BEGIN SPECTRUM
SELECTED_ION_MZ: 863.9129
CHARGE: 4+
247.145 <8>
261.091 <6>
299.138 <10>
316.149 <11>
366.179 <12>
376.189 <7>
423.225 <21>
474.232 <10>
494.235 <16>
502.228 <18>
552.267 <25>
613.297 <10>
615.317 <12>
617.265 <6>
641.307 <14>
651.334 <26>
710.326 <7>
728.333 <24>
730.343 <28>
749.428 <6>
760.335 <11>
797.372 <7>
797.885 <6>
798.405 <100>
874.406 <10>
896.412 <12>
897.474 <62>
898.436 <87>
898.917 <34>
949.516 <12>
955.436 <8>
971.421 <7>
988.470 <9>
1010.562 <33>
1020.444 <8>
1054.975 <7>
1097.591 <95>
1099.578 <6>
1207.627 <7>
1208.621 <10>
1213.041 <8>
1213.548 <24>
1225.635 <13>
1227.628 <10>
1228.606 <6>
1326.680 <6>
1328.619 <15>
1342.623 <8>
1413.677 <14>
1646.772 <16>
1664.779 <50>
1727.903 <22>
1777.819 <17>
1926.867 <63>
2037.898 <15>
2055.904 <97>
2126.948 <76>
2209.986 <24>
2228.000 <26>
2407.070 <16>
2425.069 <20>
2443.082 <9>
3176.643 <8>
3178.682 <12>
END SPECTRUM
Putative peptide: EVHQFSPFNEIHGAAMMEATQSLVFVEFEK
Assignment confidence: 0.99
Mods: none; Error: +0.2 ppm; Explained intensity: 70%; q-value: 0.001; Organism: Danio rerio; Order not shown by the fragments: E1-H3, P7-I11, H12-A14, F28-K30
Matched peaks:
m/z 798.405: y6+
m/z 2055.904: b18+
m/z 1097.591: y9+
m/z 2126.948: b19+
m/z 1926.867: b17+
m/z 897.474: y7+
m/z 1664.779: b15+
m/z 1010.562: y8+
m/z 2228.000: b20+
m/z 651.334: y5+
m/z 552.267: y4+
m/z 1213.548: b22-NH3++
m/z 2209.986: b20-H2O+
m/z 728.333: b6+
m/z 423.225: y3+
m/z 2425.069: b22-H2O+
m/z 1777.819: b16-H2O+
m/z 1646.772: b15-H2O+
m/z 494.235: b4+
m/z 1328.619: b11+
m/z 2037.898: b18-H2O+
m/z 641.307: b5+
m/z 1225.635: y10+
m/z 366.179: b3+
m/z 1208.621: y10-NH3+
m/z 2443.082: b22+
m/z 1213.041: b22-H2O++
m/z 955.436: b8-NH3+
m/z 247.145: int. VF
m/z 1054.975: b19-H2O++
m/z 710.326: b6-H2O+
m/z 797.372: b14++
m/z 1207.627: y10-H2O+
m/z 376.189: int. FVE
m/z 261.091: int. ME
m/z 1326.680: y11+

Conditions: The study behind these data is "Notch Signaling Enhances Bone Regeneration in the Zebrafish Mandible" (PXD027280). In terms of species, the sample is from Danio rerio. Recorded for this sample: material: regenerating mandible tissue. Protein cleavage by trypsin. Instrument for these spectra: Q Exactive HF. These are deconvoluted peaks, so an ion of higher charge, the precursor included, can appear at its 1+ m/z.